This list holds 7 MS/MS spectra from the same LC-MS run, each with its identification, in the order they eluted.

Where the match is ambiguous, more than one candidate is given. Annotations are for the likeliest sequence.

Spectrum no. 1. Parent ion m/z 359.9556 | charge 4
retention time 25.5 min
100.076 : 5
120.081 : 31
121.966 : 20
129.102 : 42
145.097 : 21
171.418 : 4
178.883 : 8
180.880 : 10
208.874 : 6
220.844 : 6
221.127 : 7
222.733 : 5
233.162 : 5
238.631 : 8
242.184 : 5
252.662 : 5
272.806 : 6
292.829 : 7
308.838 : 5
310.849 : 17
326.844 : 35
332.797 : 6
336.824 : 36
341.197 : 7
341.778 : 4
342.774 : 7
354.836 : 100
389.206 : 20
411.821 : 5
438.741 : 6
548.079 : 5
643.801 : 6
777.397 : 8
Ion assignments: y3 at 341.197, y7 at 777.397, y7^2 at 389.206, y8^2 at 438.741, y8^3 at 292.829, y1-H2O at 129.102, a2 at 145.097, immonium F at 120.081
Hits:
1. ATFIKVPQNPHGK 90%
Intensity explained: 30% | Bond coverage: 3 of 12

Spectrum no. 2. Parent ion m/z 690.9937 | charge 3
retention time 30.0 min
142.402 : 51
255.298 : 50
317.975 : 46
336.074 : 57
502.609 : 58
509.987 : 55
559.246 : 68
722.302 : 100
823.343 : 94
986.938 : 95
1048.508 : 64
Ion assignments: y4 at 559.246, y5 at 722.302, y6 at 823.343, b9 at 1048.508
Hits:
1. VGSQYRLEDTVTYHC[Carbamidomethyl]SR 90%
Intensity explained: 44% | Bond coverage: 4 of 16

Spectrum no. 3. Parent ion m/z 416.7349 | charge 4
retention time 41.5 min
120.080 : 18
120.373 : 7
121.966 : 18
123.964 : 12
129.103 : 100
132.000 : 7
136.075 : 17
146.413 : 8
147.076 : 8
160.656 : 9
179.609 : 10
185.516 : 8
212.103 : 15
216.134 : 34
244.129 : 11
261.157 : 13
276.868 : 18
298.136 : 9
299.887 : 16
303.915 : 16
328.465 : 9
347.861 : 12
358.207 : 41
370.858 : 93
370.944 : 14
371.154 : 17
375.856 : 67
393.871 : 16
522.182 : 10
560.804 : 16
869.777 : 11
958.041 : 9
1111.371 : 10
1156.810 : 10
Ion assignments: y2 at 261.157, y3 at 358.207, y3^2 at 179.609, b2 at 216.134, b9^2 at 560.804, y1-H2O at 129.103, y2-NH3 at 244.129, immonium F at 120.080, immonium Y at 136.075
Hits:
1. SKLDFLRPYSVPNK 90%
Intensity explained: 38% | Bond coverage: 4 of 13 | Protein match: Proteasome subunit beta type-7 (Psmb7, Q9JHW0) | Taxon: Rattus norvegicus

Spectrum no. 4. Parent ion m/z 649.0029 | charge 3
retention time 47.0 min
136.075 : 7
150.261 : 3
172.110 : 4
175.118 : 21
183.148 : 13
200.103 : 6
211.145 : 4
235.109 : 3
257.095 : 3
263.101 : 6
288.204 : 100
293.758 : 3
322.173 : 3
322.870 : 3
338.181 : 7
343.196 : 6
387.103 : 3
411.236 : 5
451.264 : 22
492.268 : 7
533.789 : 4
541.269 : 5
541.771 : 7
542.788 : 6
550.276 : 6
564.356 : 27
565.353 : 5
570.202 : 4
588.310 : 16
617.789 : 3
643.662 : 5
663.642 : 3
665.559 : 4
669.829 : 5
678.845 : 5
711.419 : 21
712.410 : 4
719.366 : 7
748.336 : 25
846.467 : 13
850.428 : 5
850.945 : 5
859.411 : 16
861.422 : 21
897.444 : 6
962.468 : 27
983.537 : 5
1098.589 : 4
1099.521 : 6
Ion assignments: y1 at 175.118, y2 at 288.204, y6 at 588.310, y7 at 748.336, y8 at 861.422, y9 at 962.468, y10 at 1099.521, y10^2 at 550.276, y13^2 at 678.845, y16^2 at 859.411, b3 at 343.196, b8 at 846.467, b9 at 983.537, b9^2 at 492.268, b10^2 at 542.788, y10-H2O^2 at 541.269, y13-H2O^2 at 669.829, y14-H2O^2 at 719.366, y16-H2O^2 at 850.428, b2-NH3 at 211.145, b10-H2O^2 at 533.789, internal DF-CO at 235.109, internal DF at 263.101
Hits:
1. KVDFVSGLHTLC[Carbamidomethyl]GAGDIR 99%
Intensity explained: 64% | Bond coverage: 10 of 17

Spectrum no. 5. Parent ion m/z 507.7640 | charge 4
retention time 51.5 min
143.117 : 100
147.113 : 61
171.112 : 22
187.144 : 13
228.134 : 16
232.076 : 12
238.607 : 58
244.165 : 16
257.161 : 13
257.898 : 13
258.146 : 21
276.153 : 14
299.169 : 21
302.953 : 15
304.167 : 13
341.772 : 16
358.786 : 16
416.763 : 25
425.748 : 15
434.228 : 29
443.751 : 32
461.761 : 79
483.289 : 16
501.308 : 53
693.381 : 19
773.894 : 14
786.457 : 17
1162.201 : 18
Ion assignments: y1 at 147.113, y2 at 276.153, y4 at 501.308, y6 at 786.457, b2 at 171.112, b3 at 299.169, b5 at 483.289, y2-H2O at 258.146, a2 at 143.117, internal VQ at 228.134, internal C[Carbamidomethyl]A at 232.076
Hits:
1. AVQALC[Carbamidomethyl]AVYEHWVPKEK 90%
Intensity explained: 47% | Bond coverage: 7 of 16 | Protein match: UDP-glucose 6-dehydrogenase (Ugdh, O70199) | Taxon: Rattus norvegicus

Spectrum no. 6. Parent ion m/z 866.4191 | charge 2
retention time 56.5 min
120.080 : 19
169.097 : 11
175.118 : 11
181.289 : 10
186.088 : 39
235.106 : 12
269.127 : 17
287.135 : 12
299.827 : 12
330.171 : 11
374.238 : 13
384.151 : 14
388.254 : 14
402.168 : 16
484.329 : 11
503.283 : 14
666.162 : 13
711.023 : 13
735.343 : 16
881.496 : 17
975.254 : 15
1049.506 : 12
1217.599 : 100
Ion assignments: y4 at 388.254, y5 at 503.283, y10 at 1049.506, y12 at 1217.599, b2 at 186.088, b3 at 287.135, b3-H2O at 269.127, b4-H2O at 384.151, internal PA at 169.097
Hits:
1. ANTDLPAWSAAMDAGLK 90%
Intensity explained: 55% | Bond coverage: 6 of 16 | Protein match: Triokinase/FMN cyclase (Tkfc, Q4KLZ6) | Taxon: Rattus norvegicus

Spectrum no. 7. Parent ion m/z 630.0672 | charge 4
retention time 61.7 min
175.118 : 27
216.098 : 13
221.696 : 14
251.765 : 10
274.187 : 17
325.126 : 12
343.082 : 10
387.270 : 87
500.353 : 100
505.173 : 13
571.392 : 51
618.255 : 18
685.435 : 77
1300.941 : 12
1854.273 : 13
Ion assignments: y1 at 175.118, y2 at 274.187, y3 at 387.270, y4 at 500.353, y5 at 571.392, y6 at 685.435, b2 at 216.098, b4 at 505.173, b5 at 618.255
Hits:
1. TNC[Carbamidomethyl]ELYEKLGEYGFQNAILVR 90%
Intensity explained: 85% | Bond coverage: 9 of 20 | Protein match: Albumin (Alb, A0A0G2JSH5) | Taxon: Rattus norvegicus

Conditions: Species sampled: Rattus norvegicus. The study examines how the pesticide and mitochondrial complex I inhibitor tebufenpyrad affects liver cells using proteomics. Primary rat hepatocytes were exposed for 24 hours to tebufenpyrad or a DMSO solvent control in triplicate, and both cell lysates and culture media (secretome) were analysed. Proteins were cut into peptides with trypsin. Recorded on Q Exactive.